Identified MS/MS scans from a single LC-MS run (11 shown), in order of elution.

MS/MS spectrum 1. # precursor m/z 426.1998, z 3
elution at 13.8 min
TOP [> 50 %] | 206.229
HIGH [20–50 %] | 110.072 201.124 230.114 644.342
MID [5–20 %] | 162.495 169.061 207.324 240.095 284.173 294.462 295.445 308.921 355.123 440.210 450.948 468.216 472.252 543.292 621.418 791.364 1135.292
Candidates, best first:
#1 EGADIM(ox)TASTHK - probable
Molecular formula: C51H85N15O21S | Intensity explained: 48% | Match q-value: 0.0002 | Protein: Serine hydroxymethyltransferase (glyA, Q8U039) | Protein's organism: Pyrococcus furiosus
Matched peaks: [(110.072, "immonium H"), (230.114, "a3"), (644.342, "y6"), (284.173, "y2"), (472.252, "y4"), (355.123, "b4-H2O"), (169.061, "b2-H2O"), (791.364, "y7"), (240.095, "b3-H2O"), (543.292, "y5"), (468.216, "b5-H2O")]

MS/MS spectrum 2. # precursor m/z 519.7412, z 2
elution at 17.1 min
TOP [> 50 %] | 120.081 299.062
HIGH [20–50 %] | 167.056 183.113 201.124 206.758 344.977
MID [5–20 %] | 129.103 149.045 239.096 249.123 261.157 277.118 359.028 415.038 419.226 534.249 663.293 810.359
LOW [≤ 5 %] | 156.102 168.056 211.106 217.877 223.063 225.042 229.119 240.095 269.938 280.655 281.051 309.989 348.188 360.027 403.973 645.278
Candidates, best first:
#1 EVFEDASNK - secure
Molecular formula: C44H67N11O18 | Intensity explained: 35% | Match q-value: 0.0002 | Protein: CRISPR system Cmr subunit Cmr2 (cmr2, Q8U1S6) | Protein's organism: Pyrococcus furiosus
Matched peaks: [(120.081, "immonium F"), (201.124, "a2"), (534.249, "y5"), (419.226, "y4"), (663.293, "y6"), (129.103, "y1-H2O"), (810.359, "y7"), (261.157, "y2"), (229.119, "b2"), (348.188, "y3"), (645.278, "y6-H2O"), (211.106, "b2-H2O")]

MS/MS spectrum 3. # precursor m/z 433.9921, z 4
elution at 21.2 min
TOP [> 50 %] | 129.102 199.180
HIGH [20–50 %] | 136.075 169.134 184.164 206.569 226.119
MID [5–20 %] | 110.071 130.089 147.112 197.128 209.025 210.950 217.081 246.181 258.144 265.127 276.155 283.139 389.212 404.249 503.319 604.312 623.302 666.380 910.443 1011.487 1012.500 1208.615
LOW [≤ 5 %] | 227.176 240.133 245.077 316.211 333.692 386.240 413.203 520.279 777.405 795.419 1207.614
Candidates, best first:
#1 LIGNKPVTDEYVKEK - secure
Molecular formula: C78H129N19O25 | Intensity explained: 71% | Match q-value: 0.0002 | Protein: Large ribosomal subunit protein uL30 (rpl30, Q9HH78) | Protein's organism: Pyrococcus furiosus
Matched peaks: [(129.102, "y1-H2O"), (199.180, "a2"), (169.134, "PV-CO internal"), (136.075, "immonium Y"), (404.249, "y3"), (503.319, "y4"), (130.089, "y1-NH3"), (258.144, "y2-H2O"), (197.128, "PV internal"), (276.155, "y2"), (147.112, "y1"), (666.380, "y5"), (604.312, "y10^2"), (910.443, "y7"), (1012.500, "y8+i"), (1011.487, "y8"), (217.081, "TD internal"), (389.212, "y6-H2O^2"), (777.405, "y6-H2O"), (795.419, "y6"), (227.176, "b2"), (413.203, "PVTD internal"), (245.077, "DE internal"), (333.692, "y5^2"), (386.240, "y3-H2O"), (1207.614, "y10")]

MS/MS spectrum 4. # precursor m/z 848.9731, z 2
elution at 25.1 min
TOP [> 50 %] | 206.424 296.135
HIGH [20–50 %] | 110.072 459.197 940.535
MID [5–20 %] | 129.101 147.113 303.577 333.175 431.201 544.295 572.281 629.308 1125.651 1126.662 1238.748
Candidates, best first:
#1 TGHYLGKPVAQVIGEK - probable
Molecular formula: C77H125N21O22 | Intensity explained: 67% | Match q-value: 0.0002 | Protein: DUF655 domain-containing protein (PFDSM3638_09365, A0A5C0XXH2) | Protein's organism: Pyrococcus furiosus
Matched peaks: [(296.135, "b3"), (110.072, "immonium H"), (459.197, "b4"), (940.535, "y9"), (333.175, "y3"), (572.281, "b5"), (431.201, "a4"), (1126.662, "y11+i"), (1125.651, "y11"), (629.308, "b6"), (1238.748, "y12"), (147.113, "y1"), (129.101, "y1-H2O")]

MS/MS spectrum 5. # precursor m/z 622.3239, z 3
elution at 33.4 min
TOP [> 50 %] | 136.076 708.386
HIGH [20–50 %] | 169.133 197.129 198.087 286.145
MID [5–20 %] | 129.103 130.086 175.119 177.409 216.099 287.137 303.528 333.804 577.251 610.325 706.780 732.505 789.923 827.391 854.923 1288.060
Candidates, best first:
#1 ASGAYPVIVSEPSEFRR - probable
Molecular formula: C83H129N23O26 | Intensity explained: 69% | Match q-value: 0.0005 | Protein: L-threonine 3-dehydrogenase (tdh, Q8U259) | Protein's organism: Pyrococcus furiosus
Matched peaks: [(708.386, "y12^2"), (136.076, "immonium Y"), (198.087, "b3-H2O"), (169.133, "PV-CO internal"), (197.129, "PV internal"), (287.137, "b4"), (610.325, "y10^2"), (175.119, "y1"), (789.923, "y13^2"), (216.099, "b3")]

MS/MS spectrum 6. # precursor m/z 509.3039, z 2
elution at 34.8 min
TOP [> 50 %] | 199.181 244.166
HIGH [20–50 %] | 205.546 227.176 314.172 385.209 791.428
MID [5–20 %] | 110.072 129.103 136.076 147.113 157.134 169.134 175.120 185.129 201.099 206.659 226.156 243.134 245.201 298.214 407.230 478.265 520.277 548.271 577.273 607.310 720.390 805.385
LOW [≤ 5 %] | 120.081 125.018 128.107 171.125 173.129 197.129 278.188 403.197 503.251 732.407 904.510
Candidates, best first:
#1 LLALEAYPK - secure
Molecular formula: C49H80N10O13 | Intensity explained: 74% | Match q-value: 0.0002 | Protein: non-specific serine/threonine protein kinase (PFDSM3638_01835, A0A5C0XTL3) | Protein's organism: Pyrococcus furiosus
Matched peaks: [(199.181, "a2"), (244.166, "y2"), (227.176, "b2"), (791.428, "y7"), (314.172, "ALE internal"), (385.209, "ALEA internal"), (407.230, "y3"), (185.129, "LA internal"), (157.134, "LA-CO internal"), (226.156, "y2-H2O"), (129.103, "y1-H2O"), (147.113, "y1"), (478.265, "y4"), (720.390, "y6"), (298.214, "b3"), (607.310, "y5"), (243.134, "LE internal"), (136.076, "immonium Y"), (904.510, "y8")]

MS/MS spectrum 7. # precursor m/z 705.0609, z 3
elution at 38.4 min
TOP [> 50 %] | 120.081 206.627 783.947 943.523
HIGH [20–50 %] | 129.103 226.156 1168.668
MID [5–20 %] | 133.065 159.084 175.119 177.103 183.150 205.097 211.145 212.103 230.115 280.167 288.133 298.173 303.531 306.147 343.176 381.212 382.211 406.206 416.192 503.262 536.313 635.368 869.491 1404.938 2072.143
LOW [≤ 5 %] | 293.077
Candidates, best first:
#1 FGTAGIPLSTPKPSTIAGIER - probable
Molecular formula: C95H157N25O29 | Intensity explained: 68% | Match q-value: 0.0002 | Protein: Endonuclease IV (PF0258, Q8U437) | Protein's organism: Pyrococcus furiosus
Matched peaks: [(120.081, "immonium F"), (783.947, "y15^2"), (943.523, "y9"), (1168.668, "y11"), (226.156, "PK internal"), (205.097, "b2"), (183.150, "IP-CO internal"), (175.119, "y1"), (211.145, "IP internal"), (230.115, "GTA internal"), (288.133, "b3-H2O"), (306.147, "b3"), (416.192, "b5-H2O"), (635.368, "y12^2"), (536.313, "y10^2"), (212.103, "GTA-H2O internal"), (177.103, "a2")]

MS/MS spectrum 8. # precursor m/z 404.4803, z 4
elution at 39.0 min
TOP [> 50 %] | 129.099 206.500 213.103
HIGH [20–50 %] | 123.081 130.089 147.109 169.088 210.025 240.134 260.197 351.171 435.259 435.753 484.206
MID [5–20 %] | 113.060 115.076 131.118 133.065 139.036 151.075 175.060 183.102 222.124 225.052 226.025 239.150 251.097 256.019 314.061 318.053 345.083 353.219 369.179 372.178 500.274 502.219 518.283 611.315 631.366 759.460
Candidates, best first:
#1 EKEDLLQKIEELK - probable
Molecular formula: C71H123N17O25 | Intensity explained: 31% | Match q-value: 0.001 | Protein: Toprim domain-containing protein (PF1867, Q8TZW0) | Protein's organism: Pyrococcus furiosus
Matched peaks: [(240.134, "b2-H2O"), (435.753, "y7-NH3^2"), (260.197, "y2"), (130.089, "y1-NH3"), (484.206, "b4-H2O"), (435.259, "y7-H2O^2"), (759.460, "y6"), (369.179, "b3-H2O"), (631.366, "y5"), (372.178, "IEE internal"), (518.283, "y4"), (500.274, "y4-H2O"), (502.219, "b4")]

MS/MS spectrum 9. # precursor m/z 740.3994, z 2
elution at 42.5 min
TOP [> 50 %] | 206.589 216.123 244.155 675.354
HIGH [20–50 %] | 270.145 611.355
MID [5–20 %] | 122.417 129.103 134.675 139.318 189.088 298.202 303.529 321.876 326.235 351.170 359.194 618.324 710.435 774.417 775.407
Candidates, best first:
#1 TSVAFSIVGPLGM(ox)GK - probable
Molecular formula: C66H110N16O20S | Intensity explained: 36% | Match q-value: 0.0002 | Protein: ORC1/DEAH AAA+ ATPase domain-containing protein (PF0128, Q8U4G0) | Protein's organism: Pyrococcus furiosus
Matched peaks: [(675.354, "y7"), (611.355, "y7-CH4SO"), (270.145, "b3-H2O"), (774.417, "y8"), (359.194, "b4"), (618.324, "y6"), (351.170, "y3"), (189.088, "b2"), (129.103, "y1-H2O")]

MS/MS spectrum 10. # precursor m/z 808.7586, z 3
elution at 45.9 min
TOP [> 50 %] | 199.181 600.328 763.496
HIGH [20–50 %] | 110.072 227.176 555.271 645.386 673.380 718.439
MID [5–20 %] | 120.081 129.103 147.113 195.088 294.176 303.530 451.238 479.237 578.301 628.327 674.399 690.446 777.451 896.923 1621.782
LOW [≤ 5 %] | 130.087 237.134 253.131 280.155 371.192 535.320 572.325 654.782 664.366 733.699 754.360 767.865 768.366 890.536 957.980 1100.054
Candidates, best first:
#1 IIVGQGHVYAEDDHILEQLFK - probable
Molecular formula: C111H170N28O33 | Intensity explained: 31% | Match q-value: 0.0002 | Protein: Toprim domain-containing protein (PF1867, Q8TZW0) | Protein's organism: Pyrococcus furiosus
Matched peaks: [(199.181, "a2"), (227.176, "b2"), (110.072, "immonium H"), (147.113, "y1"), (777.451, "y6"), (129.103, "y1-H2O"), (120.081, "immonium F"), (130.087, "y1-NH3"), (371.192, "LEQ internal"), (890.536, "y7"), (664.366, "y5"), (768.366, "b14^2+i"), (767.865, "b14^2"), (535.320, "y4")]

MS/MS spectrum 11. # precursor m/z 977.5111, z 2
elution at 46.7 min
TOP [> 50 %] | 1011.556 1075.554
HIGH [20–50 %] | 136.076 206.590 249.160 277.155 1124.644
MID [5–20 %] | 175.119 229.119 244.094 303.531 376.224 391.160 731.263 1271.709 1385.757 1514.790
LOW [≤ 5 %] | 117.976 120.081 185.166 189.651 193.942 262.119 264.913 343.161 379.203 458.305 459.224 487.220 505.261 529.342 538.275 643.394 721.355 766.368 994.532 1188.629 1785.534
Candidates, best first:
#1 YLVENFLPTSM(ox)NAGILR - secure
Molecular formula: C88H140N22O26S | Intensity explained: 74% | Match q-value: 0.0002 | Protein: PUA domain-containing protein (PF0071, Q8U4L1) | Protein's organism: Pyrococcus furiosus
Matched peaks: [(1011.556, "y10-CH4SO"), (1075.554, "y10"), (277.155, "b2"), (249.160, "a2"), (136.076, "immonium Y"), (391.160, "ENF internal"), (244.094, "EN internal"), (229.119, "VE internal"), (1271.709, "y12-CH4SO"), (175.119, "y1"), (1514.790, "y14-CH4SO"), (376.224, "b3"), (1188.629, "y11"), (262.119, "NF internal"), (538.275, "y10^2"), (343.161, "VEN internal"), (505.261, "b4"), (529.342, "y5"), (766.368, "b6"), (458.305, "y4"), (120.081, "immonium F"), (643.394, "y6")]

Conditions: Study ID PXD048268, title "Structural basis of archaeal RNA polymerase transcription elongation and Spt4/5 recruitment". Taxon: Pyrococcus furiosus. The sample: strain: HisOnly; material: His-tag affinity eluate from cell lysate; genotype: plasmid expressing 6xHis-tag only; treatment: pulldown bait: His-tag only (control); time: 12 hours growth; medium: half-strength SME with yeast extract, peptone, pyruvate; setting: 95 °C, anaerobic. Proteins were subjected to digestion with trypsin. The mass spectrometer was Q Exactive HF.